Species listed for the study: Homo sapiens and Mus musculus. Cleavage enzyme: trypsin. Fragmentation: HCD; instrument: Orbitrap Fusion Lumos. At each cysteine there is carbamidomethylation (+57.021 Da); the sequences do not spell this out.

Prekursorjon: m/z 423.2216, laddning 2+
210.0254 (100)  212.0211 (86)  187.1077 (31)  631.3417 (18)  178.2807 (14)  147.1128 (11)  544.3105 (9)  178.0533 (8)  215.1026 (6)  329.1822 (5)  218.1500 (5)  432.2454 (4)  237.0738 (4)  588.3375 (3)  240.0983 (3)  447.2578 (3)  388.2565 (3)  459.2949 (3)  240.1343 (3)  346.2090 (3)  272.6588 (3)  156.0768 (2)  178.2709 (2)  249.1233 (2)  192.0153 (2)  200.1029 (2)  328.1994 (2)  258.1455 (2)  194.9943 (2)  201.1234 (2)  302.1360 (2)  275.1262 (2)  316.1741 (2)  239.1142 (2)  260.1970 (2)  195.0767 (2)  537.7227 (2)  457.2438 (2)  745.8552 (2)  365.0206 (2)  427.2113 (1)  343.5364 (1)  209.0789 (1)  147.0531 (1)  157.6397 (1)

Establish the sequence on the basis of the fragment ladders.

The precursor ion (m/z 423.2216, charge 2+) has a neutral mass of 844.429 Da.

The y-ion series, read from the C-terminus, with a start of 19.018 (water plus a proton):
y1 147.1128: +128.0950 = K
y2 218.1500: +71.0372 = A
y3 346.2090: +128.0590 = Q
y4 447.2578: +101.0488 = T
y5 544.3105: +97.0527 = P
y6 631.3417: +87.0312 = S
Going from the last y ion to the whole peptide (MH+): 214.09 = a gap that could be D + V

We read the b series from the N-terminus, starting from a proton (1.007):
b2 215.1026: +214.0953 = a gap that could be D + V
b3 302.1360: +87.0334 = S

Reading, N- to C-terminus: [214.0953]SPTQAK (unresolved stretches are given as masses).

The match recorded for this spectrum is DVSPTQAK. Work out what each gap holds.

214.0953 = DV (calculated 214.095)
Total: 844.429 Da calculated, 844.429 Da from the precursor.

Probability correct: 0.99
Annotated peaks:
  147.1128 y1
  187.1077 a2
  201.1234 y2-17
  215.1026 b2
  218.1500 y2
  272.6588 y5^2
  302.1360 b3
  316.1741 y6^2
  328.1994 y3-18
  329.1822 y3-17
  346.2090 y3
  447.2578 y4
  544.3105 y5
  631.3417 y6